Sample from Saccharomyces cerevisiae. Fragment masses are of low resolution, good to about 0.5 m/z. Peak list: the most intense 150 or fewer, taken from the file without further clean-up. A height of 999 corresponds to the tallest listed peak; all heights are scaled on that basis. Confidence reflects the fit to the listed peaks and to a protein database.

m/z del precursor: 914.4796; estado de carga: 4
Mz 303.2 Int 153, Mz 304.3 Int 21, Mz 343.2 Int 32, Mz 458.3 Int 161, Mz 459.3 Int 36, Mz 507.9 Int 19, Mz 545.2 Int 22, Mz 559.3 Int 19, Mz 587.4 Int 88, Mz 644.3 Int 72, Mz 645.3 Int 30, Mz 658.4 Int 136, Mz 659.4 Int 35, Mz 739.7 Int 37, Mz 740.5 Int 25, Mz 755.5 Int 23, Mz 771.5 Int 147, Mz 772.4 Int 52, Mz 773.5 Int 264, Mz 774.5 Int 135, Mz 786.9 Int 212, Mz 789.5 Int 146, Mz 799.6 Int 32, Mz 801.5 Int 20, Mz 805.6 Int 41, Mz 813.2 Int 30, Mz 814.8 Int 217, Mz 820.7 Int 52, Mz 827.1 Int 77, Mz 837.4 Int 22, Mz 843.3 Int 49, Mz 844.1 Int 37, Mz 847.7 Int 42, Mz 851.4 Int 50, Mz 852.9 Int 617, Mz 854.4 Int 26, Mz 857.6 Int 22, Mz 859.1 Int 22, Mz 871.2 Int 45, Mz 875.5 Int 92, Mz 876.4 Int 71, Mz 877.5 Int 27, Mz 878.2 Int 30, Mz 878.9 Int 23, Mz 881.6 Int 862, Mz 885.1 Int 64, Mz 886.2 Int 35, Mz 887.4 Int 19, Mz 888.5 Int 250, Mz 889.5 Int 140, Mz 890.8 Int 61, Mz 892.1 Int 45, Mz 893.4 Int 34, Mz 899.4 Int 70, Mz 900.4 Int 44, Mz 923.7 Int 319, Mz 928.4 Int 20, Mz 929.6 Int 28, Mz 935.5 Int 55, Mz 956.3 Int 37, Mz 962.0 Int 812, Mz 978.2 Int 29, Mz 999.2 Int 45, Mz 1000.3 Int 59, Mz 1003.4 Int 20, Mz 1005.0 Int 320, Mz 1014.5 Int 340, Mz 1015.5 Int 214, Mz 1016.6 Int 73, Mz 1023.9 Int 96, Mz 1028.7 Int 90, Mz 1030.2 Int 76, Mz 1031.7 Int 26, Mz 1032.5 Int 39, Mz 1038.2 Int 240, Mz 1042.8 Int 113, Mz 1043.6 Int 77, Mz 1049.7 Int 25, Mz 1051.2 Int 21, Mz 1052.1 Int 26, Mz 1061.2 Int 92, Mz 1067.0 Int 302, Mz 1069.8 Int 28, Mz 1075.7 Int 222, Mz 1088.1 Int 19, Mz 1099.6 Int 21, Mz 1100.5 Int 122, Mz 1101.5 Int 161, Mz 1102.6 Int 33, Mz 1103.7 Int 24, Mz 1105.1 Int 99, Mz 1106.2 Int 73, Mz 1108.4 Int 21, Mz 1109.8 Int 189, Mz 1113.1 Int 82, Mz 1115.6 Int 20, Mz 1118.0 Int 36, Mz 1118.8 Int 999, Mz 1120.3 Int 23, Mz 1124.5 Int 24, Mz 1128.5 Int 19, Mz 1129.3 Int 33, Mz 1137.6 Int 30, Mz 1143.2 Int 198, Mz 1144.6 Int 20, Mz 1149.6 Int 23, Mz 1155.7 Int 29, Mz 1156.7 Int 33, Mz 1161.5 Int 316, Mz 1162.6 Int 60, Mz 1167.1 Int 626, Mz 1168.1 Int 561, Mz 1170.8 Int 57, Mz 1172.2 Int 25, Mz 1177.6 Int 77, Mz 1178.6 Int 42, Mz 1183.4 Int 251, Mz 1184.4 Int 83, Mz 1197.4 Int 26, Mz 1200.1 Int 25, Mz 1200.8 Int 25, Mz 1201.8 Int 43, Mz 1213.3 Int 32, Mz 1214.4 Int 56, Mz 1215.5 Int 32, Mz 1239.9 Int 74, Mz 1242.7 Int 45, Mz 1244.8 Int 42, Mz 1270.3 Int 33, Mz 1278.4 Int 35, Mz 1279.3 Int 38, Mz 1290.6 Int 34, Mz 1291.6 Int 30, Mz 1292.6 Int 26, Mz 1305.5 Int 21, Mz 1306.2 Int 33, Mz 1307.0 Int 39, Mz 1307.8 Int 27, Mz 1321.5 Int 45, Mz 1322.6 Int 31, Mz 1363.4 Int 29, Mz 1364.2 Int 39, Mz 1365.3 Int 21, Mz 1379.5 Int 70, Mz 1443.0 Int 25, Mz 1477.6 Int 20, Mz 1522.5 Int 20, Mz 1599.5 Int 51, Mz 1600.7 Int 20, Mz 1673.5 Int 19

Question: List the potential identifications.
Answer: [TMT6plex]-LDEALQDYIFC[Carbamidomethyl]K[TMT6plex]EK[TMT6plex]NPDDEVIEQR
ID confidence: 0.99
Not ruled out: none

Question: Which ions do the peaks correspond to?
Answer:
mz,ion
303.2,y2
644.3,y5
773.5,y6
888.5,y7
1003.4,y8
1100.5,y9
1109.8,y14^2
1183.4,y15^2
1023.9,y21^3
1067.0,y22^3
1105.1,y23^3
343.2,b1
458.3,b2
587.4,b3
658.4,b4
771.5,b5
1014.5,b7
1177.6,b8
1042.8,b13^2
814.8,b14^3
852.9,b15^3
1005.0,b19^3
755.5,y6-H2O
881.6,y17^3 or b6-H2O
459.3,b2+i
645.3,y5+i
659.4,b4+i
772.4,b5+i
774.5,y6+i
889.5,y7+i
1015.5,b7+i
1178.6,b8+i

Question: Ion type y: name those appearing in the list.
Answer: y2, y5, y6, y7, y8, y9, y14, y15, y21, y22 and y23.